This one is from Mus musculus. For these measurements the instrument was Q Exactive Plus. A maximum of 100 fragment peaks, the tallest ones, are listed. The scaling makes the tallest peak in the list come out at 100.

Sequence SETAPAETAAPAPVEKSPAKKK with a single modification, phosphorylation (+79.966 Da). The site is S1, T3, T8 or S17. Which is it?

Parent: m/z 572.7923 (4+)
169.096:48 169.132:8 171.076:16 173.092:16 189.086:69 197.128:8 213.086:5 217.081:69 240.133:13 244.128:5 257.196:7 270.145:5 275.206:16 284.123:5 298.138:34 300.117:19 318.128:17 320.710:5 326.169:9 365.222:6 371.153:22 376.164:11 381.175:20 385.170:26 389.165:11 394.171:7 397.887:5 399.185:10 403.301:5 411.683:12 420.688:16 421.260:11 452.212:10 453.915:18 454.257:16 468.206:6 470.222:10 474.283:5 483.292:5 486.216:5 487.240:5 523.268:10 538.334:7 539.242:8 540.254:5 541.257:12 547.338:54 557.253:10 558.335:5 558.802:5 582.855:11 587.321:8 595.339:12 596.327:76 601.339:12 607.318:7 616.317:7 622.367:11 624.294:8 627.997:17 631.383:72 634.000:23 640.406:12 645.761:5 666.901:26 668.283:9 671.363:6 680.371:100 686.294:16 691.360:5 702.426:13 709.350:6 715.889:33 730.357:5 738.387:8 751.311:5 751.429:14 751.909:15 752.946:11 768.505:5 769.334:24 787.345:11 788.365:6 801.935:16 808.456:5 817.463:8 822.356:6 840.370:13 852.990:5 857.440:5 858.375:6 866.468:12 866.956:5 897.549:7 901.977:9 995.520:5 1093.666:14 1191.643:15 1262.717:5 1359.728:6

The answer is S17, corresponding to SETAPAETAAPAPVEKS(ph)PAKKK. The observation of y10++ at 596.327, y12++ at 680.371 and y13++ at 715.889 is consistent with S17 and inconsistent with T8. Looking at y10++ at 596.327, y12++ at 680.371 and y13++ at 715.889, the match is with S17, not with T3. When tested against b2 at 217.081, y10++ at 596.327 and y12++ at 680.371, the placement at S17 holds and the placement at S1 does not.

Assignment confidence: high, 99%
Assigned peaks: 169.096 [internal-AP] | 169.132 [internal-PV-CO] | 173.092 [internal-TA] | 189.086 [a2] | 197.128 [internal-PV] | 217.081 [b2] | 240.133 [internal-APA] | 244.128 [internal-TAA] | 257.196 [y2-H2O] | 270.145 [internal-TAP] | 275.206 [y2] | 298.138 [internal-PAE] | 300.117 [b3-H2O] | 318.128 [b3] | 320.710 [y6-H3PO4++] | 326.169 [internal-PVE] | 365.222 [internal-PAPV] | 371.153 [b4-H2O] | 389.165 [b4] | 397.887 [y10+++] | 399.185 [internal-ETAP] | 403.301 [y3] | 453.915 [y12+++] | 454.257 [internal-PVEK] | 468.206 [b5-H2O] | 470.222 [internal-PAETA] | 486.216 [b5] | 539.242 [b6-H2O] | 540.254 [b6-H2O M+1] | 541.257 [internal-PAETAA] | 547.338 [y10-H3PO4++] | 557.253 [b6] | 582.855 [y11-H3PO4++] | 587.321 [y10-H2O++] | 596.327 [y10++] | 631.383 [y12-H3PO4++] | 634.000 [y18+++] | 640.406 [y6-H3PO4] | 666.901 [y13-H3PO4++] | 668.283 [b7-H2O] | 671.363 [y12-H2O++] | 680.371 [y12++] | 686.294 [b7] | 691.360 [y20+++] | 702.426 [y14-H3PO4++] | 715.889 [y13++] | 738.387 [y6] | 752.946 [y15-H3PO4++] | 768.505 [y7-H3PO4] | 769.334 [b8-H2O] | 787.345 [b8] | 801.935 [y15++] | 817.463 [y16-H3PO4++] | 840.370 [b9-H2O] | 852.990 [y17-H3PO4++] | 857.440 [y16-H2O++] | 858.375 [b9] | 897.549 [y8-H3PO4] | 901.977 [y17++] | 995.520 [y8] | 1093.666 [y10-H3PO4] | 1191.643 [y10] | 1359.728 [y12]